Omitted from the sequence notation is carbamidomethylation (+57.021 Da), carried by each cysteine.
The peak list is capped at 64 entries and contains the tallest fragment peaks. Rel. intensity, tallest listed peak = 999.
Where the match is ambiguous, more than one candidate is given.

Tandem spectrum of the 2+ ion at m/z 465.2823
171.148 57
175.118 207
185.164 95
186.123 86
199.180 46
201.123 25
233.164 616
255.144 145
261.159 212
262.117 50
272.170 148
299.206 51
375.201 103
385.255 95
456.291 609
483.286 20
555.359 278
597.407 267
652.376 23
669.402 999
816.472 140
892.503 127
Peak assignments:
| m/z | ion |
|---|---|
| 175.118 | y1 |
| 233.164 | a2 |
| 255.144 | y2-17 |
| 261.159 | b2 |
| 262.117 | FN internal |
| 272.170 | y2 |
| 375.201 | b3 |
| 385.255 | y3 |
| 456.291 | y4 |
| 555.359 | y5 |
| 652.376 | y6-17 |
| 669.402 | y6 |
| 816.472 | y7 |
Hits: {"IFNVAIPR": "very high"}
Modified residues: none
Formula: C44H72N12O10
Error: +0.7 ppm
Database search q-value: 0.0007
Order not shown by the fragments: none

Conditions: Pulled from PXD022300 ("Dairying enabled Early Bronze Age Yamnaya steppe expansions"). Recorded for this sample: organism: Homo sapiens; material: dental calculus (ancient). Proteins were subjected to digestion with trypsin. Spectrometer: Q Exactive HF.